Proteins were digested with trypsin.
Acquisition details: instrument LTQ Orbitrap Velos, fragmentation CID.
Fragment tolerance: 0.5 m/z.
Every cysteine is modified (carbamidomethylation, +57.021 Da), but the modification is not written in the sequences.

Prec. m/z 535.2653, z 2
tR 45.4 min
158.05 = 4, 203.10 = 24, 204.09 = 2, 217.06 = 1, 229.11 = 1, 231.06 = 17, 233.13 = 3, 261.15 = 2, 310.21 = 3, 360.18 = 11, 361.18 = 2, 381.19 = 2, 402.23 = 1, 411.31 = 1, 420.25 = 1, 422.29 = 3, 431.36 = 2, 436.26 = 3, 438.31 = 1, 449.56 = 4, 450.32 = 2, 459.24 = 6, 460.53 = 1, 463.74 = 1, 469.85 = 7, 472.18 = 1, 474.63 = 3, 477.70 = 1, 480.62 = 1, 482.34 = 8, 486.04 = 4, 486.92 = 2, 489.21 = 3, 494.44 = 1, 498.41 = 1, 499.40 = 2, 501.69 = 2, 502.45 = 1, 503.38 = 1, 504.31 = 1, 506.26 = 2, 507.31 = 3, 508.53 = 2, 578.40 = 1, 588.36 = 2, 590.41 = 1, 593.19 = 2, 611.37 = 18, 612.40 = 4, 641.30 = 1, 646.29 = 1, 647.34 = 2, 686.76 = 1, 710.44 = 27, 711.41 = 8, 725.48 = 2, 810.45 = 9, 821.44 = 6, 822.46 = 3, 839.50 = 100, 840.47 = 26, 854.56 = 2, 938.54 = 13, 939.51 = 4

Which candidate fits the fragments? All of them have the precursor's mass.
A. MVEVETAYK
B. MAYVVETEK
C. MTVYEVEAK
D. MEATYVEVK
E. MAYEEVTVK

A.

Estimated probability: 99%
Assigned peaks: a2 (203.10), b2 (231.06), y2 (310.21), b3 (360.18), b3 13C (361.18), y3 (381.19), a4 (431.36), b4 (459.24), y8(2+) (469.85), y4 (482.34), y5 (611.37), y5 13C (612.40), y6 (710.44), y6 13C (711.41), y7-H2O (821.44), y7 (839.50), y7 13C (840.47), y8 (938.54), y8 13C (939.51)